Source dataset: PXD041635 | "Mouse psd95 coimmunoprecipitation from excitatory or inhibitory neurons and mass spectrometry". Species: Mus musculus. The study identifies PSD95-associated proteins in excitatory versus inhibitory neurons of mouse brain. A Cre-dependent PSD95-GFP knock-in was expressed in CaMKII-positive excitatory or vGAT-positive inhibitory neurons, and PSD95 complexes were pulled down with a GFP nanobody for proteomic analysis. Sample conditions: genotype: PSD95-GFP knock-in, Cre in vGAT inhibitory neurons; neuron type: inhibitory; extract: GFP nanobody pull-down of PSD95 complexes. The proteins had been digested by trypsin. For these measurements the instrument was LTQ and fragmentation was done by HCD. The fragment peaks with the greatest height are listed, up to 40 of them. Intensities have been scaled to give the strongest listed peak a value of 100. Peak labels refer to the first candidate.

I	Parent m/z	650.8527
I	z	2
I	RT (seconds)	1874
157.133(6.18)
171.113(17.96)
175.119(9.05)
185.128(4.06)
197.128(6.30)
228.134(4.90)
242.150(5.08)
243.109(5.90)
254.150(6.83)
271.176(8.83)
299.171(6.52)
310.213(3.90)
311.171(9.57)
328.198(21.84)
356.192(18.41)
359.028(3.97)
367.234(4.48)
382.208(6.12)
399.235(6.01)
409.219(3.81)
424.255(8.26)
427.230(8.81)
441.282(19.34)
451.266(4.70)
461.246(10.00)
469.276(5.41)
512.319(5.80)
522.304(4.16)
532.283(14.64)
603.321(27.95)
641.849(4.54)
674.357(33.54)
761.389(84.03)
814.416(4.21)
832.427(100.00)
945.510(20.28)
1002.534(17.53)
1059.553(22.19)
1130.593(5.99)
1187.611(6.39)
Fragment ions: 157.13 int(LA-CO), 171.11 b2, 175.12 y1, 185.13 int(LA), 228.13 int(GGL), 242.15 b3, 243.11 int(GAGG), 271.18 a4, 299.17 b4, 328.20 a5, 356.19 b5, 441.28 a6, 451.27 b6-H2O, 461.25 y4, 469.28 b6, 522.30 b7-H2O, 532.28 y5, 603.32 y6, 641.85 parent-H2O(2+), 674.36 y7, 761.39 y8, 814.42 y9-H2O, 832.43 y9, 945.51 y10, 1002.53 y11, 1059.55 y12, 1130.59 y13, 1187.61 y14
Assignment: LGAGGLASAAASAQR
Confidence: 99%
Other contenders: none
Molecular formula: C53H93N19O19 | Monoisotopic mass: 1299.6895 Da | Error: +1.0 ppm | Intensity explained: 87% | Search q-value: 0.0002 | Source protein: Proline-rich transmembrane protein 1 (Prrt1, O35449) | Observed mass: 1299.691 Da | Stretches of unproven order: S12-Q14